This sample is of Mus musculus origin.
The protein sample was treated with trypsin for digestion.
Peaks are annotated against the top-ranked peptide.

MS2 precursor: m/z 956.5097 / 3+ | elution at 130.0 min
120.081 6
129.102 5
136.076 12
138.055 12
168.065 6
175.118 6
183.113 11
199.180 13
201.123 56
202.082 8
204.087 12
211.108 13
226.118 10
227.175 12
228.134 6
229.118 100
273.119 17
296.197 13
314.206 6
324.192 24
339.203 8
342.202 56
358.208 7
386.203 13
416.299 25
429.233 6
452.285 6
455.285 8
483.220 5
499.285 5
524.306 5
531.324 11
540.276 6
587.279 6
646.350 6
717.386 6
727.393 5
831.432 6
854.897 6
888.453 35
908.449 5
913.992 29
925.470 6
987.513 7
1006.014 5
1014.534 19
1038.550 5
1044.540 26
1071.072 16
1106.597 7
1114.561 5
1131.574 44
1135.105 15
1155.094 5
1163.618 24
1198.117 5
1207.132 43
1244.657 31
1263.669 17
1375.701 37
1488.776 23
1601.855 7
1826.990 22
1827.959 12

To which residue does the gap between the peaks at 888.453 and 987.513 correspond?
The spacing of 99.060 matches valine (V), whose residue mass is 99.068.

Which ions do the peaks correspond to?
- 416.299: y3
- 531.324: y4
- 646.350: y5
- 717.386: y6
- 831.432: y7
- 888.453: y8
- 987.513: y9
- 1044.540: y10
- 1131.574: y11
- 1244.657: y12
- 1375.701: y13
- 1488.776: y14
- 1601.855: y15
- 1826.990: y17
- 913.992: y17^2+
- 1014.534: y19^2+
- 1071.072: y20^2+
- 1106.597: y21^2+
- 1135.105: y22^2+
- 1163.618: y23^2+
- 1207.132: y24^2+
- 1263.669: y25^2+
- 229.118: b2
- 342.202: b3
- 455.285: b4
- 727.393: b8
- 129.102: y1-H2O
- 1114.561: y11-NH3
- 1006.014: y19-NH3^2+
- 1155.094: y23-NH3^2+
- 1198.117: y24-H2O^2+
- 211.108: b2-H2O
- 324.192: b3-H2O
- 524.306: b5-H2O
- 201.123: a2
- 314.206: a3
- 199.180: internal-IL-CO
- 202.082: internal-NS
- 226.118: internal-PQ
- 227.175: internal-IL
- 228.134: internal-IN
- 273.119: internal-SGGA
- 339.203: internal-PQL
- 386.203: internal-AINS
- 452.285: internal-PQLL

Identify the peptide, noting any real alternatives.
1. EVILSGGAINSPQLLMLSGVGNADDLRK - 0.90

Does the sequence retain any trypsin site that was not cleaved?
Number missed: 1, directly after R27.

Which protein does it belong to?
Choline dehydrogenase, mitochondrial (Chdh, Q8BJ64), residues 293 to 320.

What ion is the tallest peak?
Ion: b2. m/z: 229.118. Corresponds to the first 2 residues (EV), charge 1+.

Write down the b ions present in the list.
b2, b3, b4 and b8.